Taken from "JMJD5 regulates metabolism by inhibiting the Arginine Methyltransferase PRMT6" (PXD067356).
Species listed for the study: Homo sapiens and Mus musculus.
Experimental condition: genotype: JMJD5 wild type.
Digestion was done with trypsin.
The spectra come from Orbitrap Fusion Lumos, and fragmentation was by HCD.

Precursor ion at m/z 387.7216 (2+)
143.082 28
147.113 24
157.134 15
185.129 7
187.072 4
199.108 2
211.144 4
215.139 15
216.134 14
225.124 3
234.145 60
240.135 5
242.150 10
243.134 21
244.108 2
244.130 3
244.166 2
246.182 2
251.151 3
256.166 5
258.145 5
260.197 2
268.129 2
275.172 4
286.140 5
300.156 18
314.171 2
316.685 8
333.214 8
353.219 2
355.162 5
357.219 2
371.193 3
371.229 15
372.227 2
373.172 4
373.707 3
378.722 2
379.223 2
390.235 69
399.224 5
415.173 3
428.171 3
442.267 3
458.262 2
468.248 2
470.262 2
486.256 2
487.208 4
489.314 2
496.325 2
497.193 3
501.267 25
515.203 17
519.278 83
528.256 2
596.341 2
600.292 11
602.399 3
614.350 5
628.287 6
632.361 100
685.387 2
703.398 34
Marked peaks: y1 (147.113) | y2 (234.145) | y3 (333.214) | y4 (390.235) | y5 (519.278) | y6 (632.361) | y6(2+) (316.685) | y7 (703.398) | b2 (143.082) | b3 (256.166) | y2-H2O (216.134) | y4-H2O (372.227) | y5-H2O (501.267) | y6-H2O (614.350) | y7-H2O (685.387) | int(AL-CO) (157.134) | int(AL) (185.129) | int(EG) (187.072) | int(LE-CO) (215.139) | int(LE-H2O) (225.124) | int(LE) (243.134) | int(GVS) (244.130) | int(EGV-H2O) (268.129) | int(EGV) (286.140) | int(LEG) (300.156) | int(ALE) (314.171) | int(ALEG) (371.193) | int(EGVS) (373.172) | int(LEGV) (399.224)
ID: AALEGVSK
Certainty: very high
Molecular formula: C33H59N9O12 | Calculated monoisotopic mass: 773.4283 Da | Error: +0.4 ppm | Intensity explained: 80% | Neutral mass: 773.429 Da | Residues the ladder does not order: none